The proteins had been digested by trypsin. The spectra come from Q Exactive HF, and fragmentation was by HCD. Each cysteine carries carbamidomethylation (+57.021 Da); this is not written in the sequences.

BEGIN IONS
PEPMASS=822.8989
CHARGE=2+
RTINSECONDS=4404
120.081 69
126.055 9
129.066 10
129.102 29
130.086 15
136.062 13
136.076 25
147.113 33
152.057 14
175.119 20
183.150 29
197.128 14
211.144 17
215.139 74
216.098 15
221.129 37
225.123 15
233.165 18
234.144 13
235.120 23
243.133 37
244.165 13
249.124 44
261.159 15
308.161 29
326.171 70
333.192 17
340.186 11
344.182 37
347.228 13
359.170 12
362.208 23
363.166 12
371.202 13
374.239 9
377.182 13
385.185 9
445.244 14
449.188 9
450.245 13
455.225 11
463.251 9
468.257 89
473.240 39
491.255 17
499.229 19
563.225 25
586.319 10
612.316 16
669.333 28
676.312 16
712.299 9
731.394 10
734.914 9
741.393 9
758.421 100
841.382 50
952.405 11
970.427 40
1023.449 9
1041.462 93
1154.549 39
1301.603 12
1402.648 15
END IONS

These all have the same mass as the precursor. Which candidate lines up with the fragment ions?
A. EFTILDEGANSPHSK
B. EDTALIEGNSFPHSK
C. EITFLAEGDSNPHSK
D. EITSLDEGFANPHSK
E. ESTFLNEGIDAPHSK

Candidate C, EITFLAEGDSNPHSK. b and y ions matched in the spectrum: 8 for A, 4 for B, 14 for C, 8 for D and 4 for E.

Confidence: confident
Ion assignments:
y10 1041.462
y4 468.257
a2 215.139
b3-H2O 326.171
imm. F 120.081
y8 841.382
int TF 249.124
y9 970.427
b4-H2O 473.240
y11 1154.549
b2 243.133
int TF-CO 221.129
b3 344.182
y1 147.113
y1-H2O 129.102
y6 669.333
int PH 235.120
int ITF 362.208
int FL-CO 233.165
b4 491.255
b2-H2O 225.123
y1-NH3 130.086
int FL 261.159
y13 1402.648
y3 371.202
y4-H2O 450.245
y2 234.144
y12 1301.603
y9-H2O 952.405
b5-H2O 586.319
y10-H2O 1023.449